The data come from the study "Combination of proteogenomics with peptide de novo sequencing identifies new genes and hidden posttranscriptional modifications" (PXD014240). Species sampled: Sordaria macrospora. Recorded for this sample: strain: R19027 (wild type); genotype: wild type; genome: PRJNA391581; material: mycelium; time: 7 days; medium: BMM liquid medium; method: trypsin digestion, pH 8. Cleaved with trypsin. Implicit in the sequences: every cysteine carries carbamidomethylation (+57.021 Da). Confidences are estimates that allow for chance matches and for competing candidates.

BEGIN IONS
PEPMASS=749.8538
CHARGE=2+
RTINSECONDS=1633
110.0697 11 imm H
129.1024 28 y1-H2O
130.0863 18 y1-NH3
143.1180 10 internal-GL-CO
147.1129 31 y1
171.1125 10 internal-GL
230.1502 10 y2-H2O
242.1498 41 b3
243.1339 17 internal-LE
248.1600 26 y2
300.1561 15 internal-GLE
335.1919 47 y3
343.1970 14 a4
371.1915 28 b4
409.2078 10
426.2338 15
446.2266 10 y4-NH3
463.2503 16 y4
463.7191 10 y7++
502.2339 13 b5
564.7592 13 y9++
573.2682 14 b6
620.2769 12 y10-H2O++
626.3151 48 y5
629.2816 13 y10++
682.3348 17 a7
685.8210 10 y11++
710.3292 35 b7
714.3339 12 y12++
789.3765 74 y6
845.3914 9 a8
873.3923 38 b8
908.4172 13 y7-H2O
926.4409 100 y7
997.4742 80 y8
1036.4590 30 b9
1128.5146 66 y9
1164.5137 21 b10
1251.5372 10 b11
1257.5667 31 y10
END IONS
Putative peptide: AGLEMAHYYQSTK
Estimated probability: 0.99
PTMs: none | Calculated monoisotopic mass: 1497.6922 Da | Mass error: +0.6 ppm | Intensity explained: 98% | Organism: Sordaria macrospora | Observed mass: 1497.693 Da